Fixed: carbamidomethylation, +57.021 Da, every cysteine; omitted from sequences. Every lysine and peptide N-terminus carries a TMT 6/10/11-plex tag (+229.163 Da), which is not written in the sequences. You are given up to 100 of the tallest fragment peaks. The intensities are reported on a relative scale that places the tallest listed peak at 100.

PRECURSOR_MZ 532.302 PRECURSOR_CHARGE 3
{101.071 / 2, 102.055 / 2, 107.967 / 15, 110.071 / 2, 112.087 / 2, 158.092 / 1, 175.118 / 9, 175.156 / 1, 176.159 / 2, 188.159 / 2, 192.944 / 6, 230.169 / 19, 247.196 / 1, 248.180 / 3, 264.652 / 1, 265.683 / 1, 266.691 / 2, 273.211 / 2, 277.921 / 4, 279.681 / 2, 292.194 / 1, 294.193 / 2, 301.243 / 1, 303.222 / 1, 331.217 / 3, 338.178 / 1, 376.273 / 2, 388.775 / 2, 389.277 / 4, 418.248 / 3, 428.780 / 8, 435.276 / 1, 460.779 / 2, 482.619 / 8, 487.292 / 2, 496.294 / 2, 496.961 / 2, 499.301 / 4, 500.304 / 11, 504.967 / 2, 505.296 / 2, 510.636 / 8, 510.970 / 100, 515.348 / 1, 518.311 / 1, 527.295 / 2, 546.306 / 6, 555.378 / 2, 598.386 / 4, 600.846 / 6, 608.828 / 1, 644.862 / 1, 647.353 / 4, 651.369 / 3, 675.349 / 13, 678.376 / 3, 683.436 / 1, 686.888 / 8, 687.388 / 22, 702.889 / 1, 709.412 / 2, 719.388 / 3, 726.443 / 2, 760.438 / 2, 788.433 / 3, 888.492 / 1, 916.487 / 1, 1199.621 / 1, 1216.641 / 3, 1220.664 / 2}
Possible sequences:
1) TSQEIQM(ox)KR [45%]
2) TSQELQM(ox)KR [45%]
The I/L forms fit the peaks equally well.
Observed mass: 1593.884 Da
Marked peaks under the best match:
imm. Q 101.071
imm. E 102.055
imm. R-NH3 112.087
y1-NH3 158.092
y1 175.118
whole tag 230.169
y2 2+ 266.691
a1 303.222
b1 331.217
b2 418.248
y5-CH4SO 2+ 428.780
y5 2+ 460.779
precursor-CH4SO 3+ 510.970
y2-NH3 515.348
a3 518.311
b3 546.306
a4 647.353
b4 675.349
a5 760.438
b5 788.433
a6 888.492
b6 916.487

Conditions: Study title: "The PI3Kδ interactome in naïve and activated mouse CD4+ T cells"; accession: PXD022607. Sample organism: Mus musculus. Sample details: material: CD4+ T cell blasts; extract: streptavidin affinity purification; mixed: p110δ-AviTag vs control pull-down, unstimulated vs TCR-stimulated. The peptides come from proteins digested with trypsin. Instrument: Q Exactive Plus; fragmentation: HCD.